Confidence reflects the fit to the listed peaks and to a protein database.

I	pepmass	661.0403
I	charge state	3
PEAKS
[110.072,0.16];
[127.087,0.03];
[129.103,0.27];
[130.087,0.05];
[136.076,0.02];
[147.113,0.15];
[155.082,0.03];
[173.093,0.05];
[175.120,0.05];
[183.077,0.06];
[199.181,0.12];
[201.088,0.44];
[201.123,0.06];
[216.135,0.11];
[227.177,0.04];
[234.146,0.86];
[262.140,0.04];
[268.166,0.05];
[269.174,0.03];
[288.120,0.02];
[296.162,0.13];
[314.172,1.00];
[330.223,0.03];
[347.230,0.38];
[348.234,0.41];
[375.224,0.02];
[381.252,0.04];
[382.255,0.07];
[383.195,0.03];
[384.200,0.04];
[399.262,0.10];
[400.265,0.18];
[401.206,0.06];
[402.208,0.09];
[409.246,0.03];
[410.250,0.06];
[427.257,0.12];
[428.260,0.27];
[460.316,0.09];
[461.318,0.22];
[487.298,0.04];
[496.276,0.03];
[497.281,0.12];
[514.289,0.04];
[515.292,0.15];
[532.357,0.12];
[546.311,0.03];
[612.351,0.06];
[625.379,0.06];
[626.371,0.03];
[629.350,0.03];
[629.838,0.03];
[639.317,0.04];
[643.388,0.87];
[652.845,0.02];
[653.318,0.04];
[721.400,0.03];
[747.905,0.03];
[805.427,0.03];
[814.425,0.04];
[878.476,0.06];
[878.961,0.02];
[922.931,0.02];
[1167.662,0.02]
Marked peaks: 110.072: imm. H, 129.103: y1-H2O, 130.087: y1-NH3, 147.113: y1, 199.181: a2, 227.177: b2, 262.140: y2, 375.224: y3, 625.379: y5, 629.350: b12^2+, 805.427: y15-NH3^2+
Interpretation: LLKADHHATNGVVHLIDK (high)
Formula: C88H145N27O25
Bond coverage: 6 of 17
Source protein: Transforming growth factor-beta-induced protein ig-h3 (TGFBI, Q15582)
Position in protein: 217-234

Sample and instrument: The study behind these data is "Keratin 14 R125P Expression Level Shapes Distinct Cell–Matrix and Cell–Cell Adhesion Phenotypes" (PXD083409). The sample was obtained from Homo sapiens. Sample details: material: integrin adhesion complexes from keratinocytes; time: 72 h culture; extract: DTBP-crosslinked integrin adhesion complex isolation, in-gel trypsin digestion. The digestion used trypsin. Data were collected on Q Exactive HF.